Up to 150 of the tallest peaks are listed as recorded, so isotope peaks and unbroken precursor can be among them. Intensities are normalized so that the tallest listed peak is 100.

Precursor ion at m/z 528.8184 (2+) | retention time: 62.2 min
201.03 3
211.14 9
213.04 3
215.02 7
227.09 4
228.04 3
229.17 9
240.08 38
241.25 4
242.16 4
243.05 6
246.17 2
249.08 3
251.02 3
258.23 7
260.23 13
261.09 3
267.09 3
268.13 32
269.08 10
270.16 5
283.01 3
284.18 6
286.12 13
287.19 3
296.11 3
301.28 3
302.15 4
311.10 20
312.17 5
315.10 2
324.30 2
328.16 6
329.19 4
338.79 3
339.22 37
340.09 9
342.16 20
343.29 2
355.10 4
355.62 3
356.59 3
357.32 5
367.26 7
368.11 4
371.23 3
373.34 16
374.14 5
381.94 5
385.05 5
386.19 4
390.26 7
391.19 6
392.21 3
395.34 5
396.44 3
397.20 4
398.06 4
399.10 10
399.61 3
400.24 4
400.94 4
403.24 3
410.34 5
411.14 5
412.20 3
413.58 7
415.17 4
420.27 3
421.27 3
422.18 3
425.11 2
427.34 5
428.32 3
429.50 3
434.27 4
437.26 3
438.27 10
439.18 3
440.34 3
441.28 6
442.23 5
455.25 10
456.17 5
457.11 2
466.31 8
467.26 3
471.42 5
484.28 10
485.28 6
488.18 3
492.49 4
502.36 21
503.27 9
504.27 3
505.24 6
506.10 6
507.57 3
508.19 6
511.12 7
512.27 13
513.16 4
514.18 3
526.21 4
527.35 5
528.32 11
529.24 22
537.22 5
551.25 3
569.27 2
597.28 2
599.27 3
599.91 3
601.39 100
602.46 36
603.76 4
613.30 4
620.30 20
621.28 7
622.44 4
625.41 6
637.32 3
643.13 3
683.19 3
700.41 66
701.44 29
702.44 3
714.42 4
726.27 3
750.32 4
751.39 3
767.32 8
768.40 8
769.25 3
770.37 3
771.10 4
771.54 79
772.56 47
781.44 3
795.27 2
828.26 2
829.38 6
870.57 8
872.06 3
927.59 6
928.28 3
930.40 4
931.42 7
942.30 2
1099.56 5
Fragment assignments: [(601.39, "y5"), (771.54, "y7"), (700.41, "y6"), (772.56, "y7 iso1"), (339.22, "b4-H2O"), (602.46, "y5 iso1"), (268.13, "b3-H2O"), (701.44, "y6 iso1"), (502.36, "y4"), (373.34, "y3"), (286.12, "b3"), (260.23, "y2"), (484.28, "y4-H2O"), (438.27, "b5-H2O"), (503.27, "y4 iso1"), (870.57, "y8"), (927.59, "y9"), (374.14, "y3 iso1"), (439.18, "b5-H2O iso1")]
Possible identities:
- EGVAVVELLK [very high, 99%]
Formula: C48H85N11O15 | Monoisotopic mass: 1055.6227 Da | Explained intensity: 45% | Backbone bonds with an ion: 8 of 9 | Peptide ends: one end was not made by the enzyme | Order not fixed by the main ion series: L9-K10

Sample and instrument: Material from Arabidopsis thaliana was analysed. Proteins were subjected to digestion with trypsin. Tandem mass spectra were obtained on Orbitrap Fusion by means of HCD fragmentation. Low-resolution MS/MS; allow 0.5 m/z on fragment masses.